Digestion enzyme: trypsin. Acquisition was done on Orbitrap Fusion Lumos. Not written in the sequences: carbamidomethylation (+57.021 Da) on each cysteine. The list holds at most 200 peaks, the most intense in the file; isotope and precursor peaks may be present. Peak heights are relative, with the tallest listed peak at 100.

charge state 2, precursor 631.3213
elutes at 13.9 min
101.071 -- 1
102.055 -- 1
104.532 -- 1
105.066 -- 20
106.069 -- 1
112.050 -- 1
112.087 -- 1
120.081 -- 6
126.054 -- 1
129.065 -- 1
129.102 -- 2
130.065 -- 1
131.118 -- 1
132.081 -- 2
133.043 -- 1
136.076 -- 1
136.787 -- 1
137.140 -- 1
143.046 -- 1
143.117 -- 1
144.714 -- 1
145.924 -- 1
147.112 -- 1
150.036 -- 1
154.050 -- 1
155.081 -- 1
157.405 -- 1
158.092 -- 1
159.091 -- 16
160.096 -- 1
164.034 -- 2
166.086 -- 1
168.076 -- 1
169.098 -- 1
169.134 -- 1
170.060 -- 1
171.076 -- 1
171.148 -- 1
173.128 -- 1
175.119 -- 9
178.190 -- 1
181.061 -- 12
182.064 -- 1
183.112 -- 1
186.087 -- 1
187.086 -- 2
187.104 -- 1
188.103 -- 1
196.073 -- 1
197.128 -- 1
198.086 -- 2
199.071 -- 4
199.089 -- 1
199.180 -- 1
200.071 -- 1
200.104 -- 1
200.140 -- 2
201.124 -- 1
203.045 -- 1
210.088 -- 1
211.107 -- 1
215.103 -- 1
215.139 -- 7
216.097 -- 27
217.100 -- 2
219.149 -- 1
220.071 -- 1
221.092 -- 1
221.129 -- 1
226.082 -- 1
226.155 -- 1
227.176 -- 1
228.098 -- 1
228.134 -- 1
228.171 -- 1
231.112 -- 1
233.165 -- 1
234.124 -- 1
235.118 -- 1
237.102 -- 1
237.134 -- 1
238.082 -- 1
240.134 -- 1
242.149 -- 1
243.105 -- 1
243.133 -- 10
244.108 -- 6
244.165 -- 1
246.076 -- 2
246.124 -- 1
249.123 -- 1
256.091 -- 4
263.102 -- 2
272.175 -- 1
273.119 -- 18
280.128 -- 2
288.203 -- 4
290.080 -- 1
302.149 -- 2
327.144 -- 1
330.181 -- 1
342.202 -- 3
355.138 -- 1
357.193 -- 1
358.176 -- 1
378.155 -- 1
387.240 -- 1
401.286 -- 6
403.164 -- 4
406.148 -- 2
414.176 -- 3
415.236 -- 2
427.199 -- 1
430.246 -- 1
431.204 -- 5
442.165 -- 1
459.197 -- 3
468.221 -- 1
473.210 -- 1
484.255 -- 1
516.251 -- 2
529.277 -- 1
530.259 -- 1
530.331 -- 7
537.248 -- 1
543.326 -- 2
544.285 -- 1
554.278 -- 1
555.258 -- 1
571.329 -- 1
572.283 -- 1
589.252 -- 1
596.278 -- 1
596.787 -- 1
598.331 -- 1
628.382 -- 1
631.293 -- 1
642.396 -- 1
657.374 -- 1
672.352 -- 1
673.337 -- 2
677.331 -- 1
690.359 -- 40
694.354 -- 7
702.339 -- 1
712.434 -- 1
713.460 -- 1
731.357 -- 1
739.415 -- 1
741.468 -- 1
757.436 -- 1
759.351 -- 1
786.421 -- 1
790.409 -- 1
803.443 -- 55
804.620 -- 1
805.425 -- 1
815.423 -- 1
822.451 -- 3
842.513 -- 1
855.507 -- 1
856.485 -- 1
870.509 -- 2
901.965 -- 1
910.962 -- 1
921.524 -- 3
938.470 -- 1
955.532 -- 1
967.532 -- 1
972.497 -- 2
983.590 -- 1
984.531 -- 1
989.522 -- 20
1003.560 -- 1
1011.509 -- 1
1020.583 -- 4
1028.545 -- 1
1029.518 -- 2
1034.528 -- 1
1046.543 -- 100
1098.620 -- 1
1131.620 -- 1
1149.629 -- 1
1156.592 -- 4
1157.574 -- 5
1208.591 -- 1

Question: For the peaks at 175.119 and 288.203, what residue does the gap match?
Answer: Gap: 113.084 | Match: leucine or isoleucine (L/I) | Residue mass: 113.084

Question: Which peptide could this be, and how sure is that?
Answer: {"SQGWLCELLR": 0.99}

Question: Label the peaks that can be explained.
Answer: immonium Q = 101.071 | immonium E = 102.055 | immonium R-NH3 = 112.087 | immonium C(cam) = 133.043 | y1-NH3 = 158.092 | immonium W = 159.091 | immonium W M+1 = 160.096 | y1 = 175.119 | int(QG) = 186.087 | a2 = 188.103 | b2-H2O = 198.086 | b2-NH3 = 199.071 | b2-H2O M+1 = 199.089 | int(LL-CO) = 199.180 | int(EL-CO) = 215.139 | b2 = 216.097 | b2 M+1 = 217.100 | int(LL) = 227.176 | int(EL) = 243.133 | int(GW) = 244.108 | b3-NH3 = 256.091 | b3 = 273.119 | y2 = 288.203 | int(CE) = 290.080 | int(GWL) = 357.193 | y3 = 401.286 | int(LCE) = 403.164 | a4 = 431.204 | b4 = 459.197 | int(LCEL) = 516.251 | y4 = 530.331 | a5 = 544.285 | b5-NH3 = 555.258 | b5 = 572.283 | y5-H2O = 672.352 | y5-NH3 = 673.337 | y5 = 690.359 | y6-NH3 = 786.421 | y6 = 803.443 | y7-NH3 = 972.497 | y7 = 989.522 | y8-NH3 = 1029.518 | y8 = 1046.543 | y9-H2O = 1156.592 | y9-NH3 = 1157.574

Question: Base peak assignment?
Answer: The peak at m/z 1046.543 belongs to y8, i.e. the last 8 residues (GWLCELLR), charge 1+.

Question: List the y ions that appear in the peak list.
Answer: y1, y2, y3, y4, y5, y6, y7 and y8.